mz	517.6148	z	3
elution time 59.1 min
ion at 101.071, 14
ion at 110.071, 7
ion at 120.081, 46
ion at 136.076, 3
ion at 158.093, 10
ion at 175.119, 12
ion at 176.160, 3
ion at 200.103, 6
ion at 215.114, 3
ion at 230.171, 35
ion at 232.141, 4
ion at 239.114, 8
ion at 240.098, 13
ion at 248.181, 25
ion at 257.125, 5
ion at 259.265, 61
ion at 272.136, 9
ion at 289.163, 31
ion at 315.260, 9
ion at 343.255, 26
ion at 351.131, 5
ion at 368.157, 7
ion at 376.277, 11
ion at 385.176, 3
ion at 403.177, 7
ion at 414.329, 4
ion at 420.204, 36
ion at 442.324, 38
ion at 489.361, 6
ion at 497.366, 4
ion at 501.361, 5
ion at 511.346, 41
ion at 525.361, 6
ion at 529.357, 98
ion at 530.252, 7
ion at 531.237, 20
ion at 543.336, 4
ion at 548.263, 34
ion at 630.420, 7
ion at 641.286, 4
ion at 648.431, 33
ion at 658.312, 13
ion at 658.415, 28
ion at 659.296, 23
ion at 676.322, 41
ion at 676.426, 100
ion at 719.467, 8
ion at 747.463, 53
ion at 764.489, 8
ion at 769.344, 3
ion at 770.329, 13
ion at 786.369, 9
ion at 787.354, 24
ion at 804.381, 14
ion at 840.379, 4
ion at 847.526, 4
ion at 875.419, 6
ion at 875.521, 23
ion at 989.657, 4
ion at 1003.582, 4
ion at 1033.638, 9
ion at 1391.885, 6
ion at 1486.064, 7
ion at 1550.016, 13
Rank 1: [TMT6plex]-LVSFAQQQMGGR [99%]
Modified residues: a TMT 6/10/11-plex tag on the N-terminus | Elemental formula: C64[13C]4H112N19[15N]O19S | Calculated monoisotopic mass: 1549.8238 Da | Error: -0.8 ppm | Share of listed intensity explained: 76% | Observed mass: 1549.823 Da | Residues the ladder does not order: none
Annotation:
mz,ion
676.426,b_4+
529.357,b_3+
747.463,b_5+
120.081,imm(F)
676.322,y_6+
511.346,b_3-H2O+
442.324,b_2+
420.204,y_4+
230.171,intact tag
548.263,y_5+
648.431,a_4+
289.163,y_3+
658.415,b_4-H2O+
343.255,b_1+
787.354,y_7-NH3+
659.296,y_6-NH3+
875.521,b_6+
531.237,y_5-NH3+
804.381,y_7+
101.071,imm(Q)
175.119,y_1+
158.093,y_1-NH3+
315.260,a_1+
272.136,y_3-NH3+
719.467,a_5+
403.177,y_4-NH3+
200.103,int AQ
875.419,y_8+
501.361,a_3+
257.125,int QQ
414.329,a_2+
1003.582,b_7+
232.141,y_2+
847.526,a_6+
215.114,y_2-NH3+

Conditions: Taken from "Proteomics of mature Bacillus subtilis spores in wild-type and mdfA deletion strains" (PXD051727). Sample source (organism): Bacillus subtilis PY79. Sample conditions: strain: PY79; material: mature spores; extract: high pH reversed-phase peptide fraction; fraction: 8. The digest was prepared with trypsin. These spectra were measured on Orbitrap Fusion.